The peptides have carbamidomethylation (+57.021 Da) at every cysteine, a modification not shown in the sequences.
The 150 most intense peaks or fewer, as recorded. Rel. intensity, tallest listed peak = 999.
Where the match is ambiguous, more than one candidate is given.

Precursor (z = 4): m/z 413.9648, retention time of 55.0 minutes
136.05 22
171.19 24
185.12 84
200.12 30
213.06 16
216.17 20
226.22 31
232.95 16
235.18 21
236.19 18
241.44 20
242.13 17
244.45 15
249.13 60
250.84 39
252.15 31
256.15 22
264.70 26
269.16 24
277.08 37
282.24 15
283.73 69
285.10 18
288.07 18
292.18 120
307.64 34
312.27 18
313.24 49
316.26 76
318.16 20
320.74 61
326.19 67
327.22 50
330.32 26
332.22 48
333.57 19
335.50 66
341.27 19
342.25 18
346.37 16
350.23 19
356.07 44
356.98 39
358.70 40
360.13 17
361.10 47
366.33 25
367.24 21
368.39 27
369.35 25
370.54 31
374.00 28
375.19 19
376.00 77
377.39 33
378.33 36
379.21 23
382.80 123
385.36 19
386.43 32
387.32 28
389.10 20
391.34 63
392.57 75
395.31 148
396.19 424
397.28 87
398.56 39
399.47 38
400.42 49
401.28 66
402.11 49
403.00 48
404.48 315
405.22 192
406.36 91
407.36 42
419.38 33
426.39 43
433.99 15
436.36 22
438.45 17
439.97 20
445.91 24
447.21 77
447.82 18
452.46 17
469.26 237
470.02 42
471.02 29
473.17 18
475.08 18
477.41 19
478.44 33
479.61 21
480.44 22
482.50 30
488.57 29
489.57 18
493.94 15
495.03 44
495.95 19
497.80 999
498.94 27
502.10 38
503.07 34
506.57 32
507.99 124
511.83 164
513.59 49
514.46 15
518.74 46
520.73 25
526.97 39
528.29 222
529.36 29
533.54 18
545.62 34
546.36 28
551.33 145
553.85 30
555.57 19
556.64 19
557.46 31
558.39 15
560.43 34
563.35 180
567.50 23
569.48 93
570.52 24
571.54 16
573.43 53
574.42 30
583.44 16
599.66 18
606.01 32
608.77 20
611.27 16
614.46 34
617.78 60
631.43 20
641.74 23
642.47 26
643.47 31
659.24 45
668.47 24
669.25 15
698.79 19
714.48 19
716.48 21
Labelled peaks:
  185.12 y1
  256.15 y2
  573.43 y5
  469.26 y8²⁺
  497.80 y9²⁺
  563.35 y10²⁺
  528.29 b4
  136.05 immonium Y
  529.36 b4 M+1
First choice: VHYQMGLNHFVAAR(+10) (prob. 0.99)
Calculated mass: 1651.8281 Da
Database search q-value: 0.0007
Neutral mass: 1651.830 Da
Order not shown by the fragments: V1-Q4, L7-H9, F10-A12

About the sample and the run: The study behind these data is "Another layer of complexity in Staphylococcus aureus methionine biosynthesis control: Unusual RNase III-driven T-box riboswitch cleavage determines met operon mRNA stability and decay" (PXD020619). The biological material was derived from Staphylococcus aureus subsp. aureus str. Newman. Proteolysis: trypsin. Fragmented using CID. Fragment tolerance: 0.5 m/z.